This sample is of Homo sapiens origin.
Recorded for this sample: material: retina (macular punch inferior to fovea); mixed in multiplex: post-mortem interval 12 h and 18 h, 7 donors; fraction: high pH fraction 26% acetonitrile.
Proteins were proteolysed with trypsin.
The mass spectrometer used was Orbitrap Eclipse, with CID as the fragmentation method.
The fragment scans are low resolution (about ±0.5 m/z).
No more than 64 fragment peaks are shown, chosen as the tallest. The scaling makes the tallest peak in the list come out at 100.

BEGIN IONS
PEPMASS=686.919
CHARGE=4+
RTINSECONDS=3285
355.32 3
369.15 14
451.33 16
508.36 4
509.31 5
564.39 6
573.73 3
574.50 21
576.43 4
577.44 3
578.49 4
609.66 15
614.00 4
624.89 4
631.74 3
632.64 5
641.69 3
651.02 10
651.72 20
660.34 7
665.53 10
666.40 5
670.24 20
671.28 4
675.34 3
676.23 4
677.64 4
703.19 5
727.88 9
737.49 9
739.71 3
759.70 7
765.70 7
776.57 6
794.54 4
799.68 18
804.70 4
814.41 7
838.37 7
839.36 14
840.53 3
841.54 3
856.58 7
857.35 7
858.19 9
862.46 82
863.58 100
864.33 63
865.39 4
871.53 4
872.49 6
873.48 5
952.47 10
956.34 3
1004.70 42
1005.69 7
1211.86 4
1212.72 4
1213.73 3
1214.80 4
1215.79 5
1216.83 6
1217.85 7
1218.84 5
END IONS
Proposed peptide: [TMTpro]-K[TMTpro]PPTDEELK[TMTpro]ETIK[TMTpro] (0.99)
Formula: C99[13C]28H214N20[15N]8O36
Calculated mass: 2743.6478 Da
Intensity explained: 27%
Bond coverage: 6 of 12
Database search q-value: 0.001
From protein: Protein DEK (DEK, P35659)
Residues: 318-330
Species: Homo sapiens
Precursor neutral mass: 2743.647 Da
Order not fixed by the main ion series: P2-D5, E6-K9
Fragment assignments: 1004.70 y(12)++; 574.50 b(5)++; 670.24 y(12)+++ or y(6)++; 799.68 y(8)++; 451.33 y(1); 369.15 b(1)++; 665.53 y(3); 651.02 b(9)+++; 727.88 b(11)+++; 737.49 b(1); 564.39 y(2); 776.57 y(4)-H2O; 666.40 y(3) isotope; 794.54 y(4)